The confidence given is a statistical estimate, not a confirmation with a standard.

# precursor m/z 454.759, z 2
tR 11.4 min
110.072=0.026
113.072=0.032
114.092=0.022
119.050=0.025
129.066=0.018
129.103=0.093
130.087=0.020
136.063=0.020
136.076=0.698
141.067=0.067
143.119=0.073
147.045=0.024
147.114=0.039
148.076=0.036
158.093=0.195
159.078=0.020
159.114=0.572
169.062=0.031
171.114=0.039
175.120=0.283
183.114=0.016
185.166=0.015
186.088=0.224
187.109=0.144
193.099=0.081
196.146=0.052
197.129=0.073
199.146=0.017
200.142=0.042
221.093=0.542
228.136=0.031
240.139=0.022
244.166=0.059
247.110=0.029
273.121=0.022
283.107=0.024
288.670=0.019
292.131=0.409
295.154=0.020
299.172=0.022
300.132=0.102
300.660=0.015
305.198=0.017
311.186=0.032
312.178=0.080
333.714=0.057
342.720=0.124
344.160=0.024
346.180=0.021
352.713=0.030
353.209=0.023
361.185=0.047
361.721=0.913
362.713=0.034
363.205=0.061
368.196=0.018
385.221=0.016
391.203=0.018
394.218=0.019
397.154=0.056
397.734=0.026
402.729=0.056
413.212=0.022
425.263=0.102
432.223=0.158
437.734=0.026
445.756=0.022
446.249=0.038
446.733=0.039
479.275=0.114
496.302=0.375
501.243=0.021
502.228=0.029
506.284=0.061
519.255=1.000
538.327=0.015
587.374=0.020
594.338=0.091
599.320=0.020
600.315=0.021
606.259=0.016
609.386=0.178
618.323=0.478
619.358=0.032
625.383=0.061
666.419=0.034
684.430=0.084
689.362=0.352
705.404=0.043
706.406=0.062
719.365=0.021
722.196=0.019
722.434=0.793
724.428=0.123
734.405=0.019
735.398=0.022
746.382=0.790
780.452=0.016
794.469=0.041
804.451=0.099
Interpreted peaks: y1 +R = 175.120, y2 +H = 312.178, y3 +L = 425.263, y4 +A = 496.302, y5 +I = 609.386, y5^2+ = 305.198, y7 +AN = 794.469, y7^2+ = 397.734, b2 +NA = 186.088, b3 +N = 300.132, b4 +I = 413.212, b7 +ALH = 734.405, y2-NH3 = 295.154, y4-NH3 = 479.275, y4-NH3^2+ = 240.139, y6-NH3 = 706.406, b2-NH3 = 169.062, b3-NH3 = 283.107, a2 = 158.093, a4 = 385.221, precursor-H2O^2+ = 445.756, precursor-NH3^2+ = 446.249, immonium H = 110.072
Candidate: NANIALHR - 0.99
Modifications: none | Calculated monoisotopic mass: 907.4988 Da | Explained intensity: 18%
Looks chimeric with: YGAVSAADR, 2+, precursor 455.23. Ions: b2 = 221.093, b3 = 292.131, y3 = 361.185, b4 = 391.203, y4 = 432.223, y5 = 519.255, y6 = 618.323, y7 = 689.362, y8 = 746.382

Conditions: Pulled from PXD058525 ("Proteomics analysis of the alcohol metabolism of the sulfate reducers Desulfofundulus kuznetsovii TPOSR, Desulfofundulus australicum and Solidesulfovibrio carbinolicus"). Recorded for this sample: material: cells; genotype: wild type; treatment: electron donor: methanol; dose: 20 mM; medium: sulfate basal medium with cobalt and vitamin B12; time: mid-exponential phase. The digest was prepared with trypsin. MS/MS on Orbitrap Exploris 480, fragmentation by HCD.